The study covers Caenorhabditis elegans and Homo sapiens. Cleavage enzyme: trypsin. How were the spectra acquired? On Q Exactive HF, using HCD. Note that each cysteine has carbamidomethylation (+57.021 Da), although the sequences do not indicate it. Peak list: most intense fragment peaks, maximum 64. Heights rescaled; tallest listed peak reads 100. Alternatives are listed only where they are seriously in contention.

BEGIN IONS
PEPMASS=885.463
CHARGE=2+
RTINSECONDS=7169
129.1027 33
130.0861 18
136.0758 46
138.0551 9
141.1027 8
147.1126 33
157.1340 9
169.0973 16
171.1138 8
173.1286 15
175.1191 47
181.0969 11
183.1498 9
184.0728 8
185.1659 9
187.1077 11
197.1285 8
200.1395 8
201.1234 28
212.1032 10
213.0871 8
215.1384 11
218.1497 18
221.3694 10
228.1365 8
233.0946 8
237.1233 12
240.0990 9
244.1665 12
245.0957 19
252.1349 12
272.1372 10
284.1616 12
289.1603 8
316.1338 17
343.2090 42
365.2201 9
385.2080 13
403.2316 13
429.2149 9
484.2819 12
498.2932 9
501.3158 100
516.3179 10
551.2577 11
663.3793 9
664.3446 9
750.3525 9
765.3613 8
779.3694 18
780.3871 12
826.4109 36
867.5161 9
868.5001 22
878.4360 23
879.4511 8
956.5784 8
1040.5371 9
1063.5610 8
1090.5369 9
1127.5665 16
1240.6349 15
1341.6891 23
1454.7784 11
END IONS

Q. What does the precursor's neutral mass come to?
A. Applying (m/z − 1.00728) × 2 yields 1768.911 Da.

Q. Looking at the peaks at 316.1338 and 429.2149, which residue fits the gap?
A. They sit 113.0811 apart, and that matches leucine or isoleucine (L/I) (residue mass 113.0841).

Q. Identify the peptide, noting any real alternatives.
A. M[+15.9949]PAITLSTLPSPSDPAR 99%

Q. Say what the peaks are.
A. 175.12: y1 +R, 343.21: y3 +PA, 826.41: y8, 1040.54: y10 +TL, 1127.57: y11 +S, 1240.63: y12 +L, 1341.69: y13 +T, 1454.78: y14 +I, 245.10: b2 +M[+15.9949]P, 316.13: b3 +A, 429.21: b4 +I, 181.10: b2-CH4SO, 252.13: b3-CH4SO, 365.22: b4-CH4SO

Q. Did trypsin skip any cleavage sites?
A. No missed cleavages.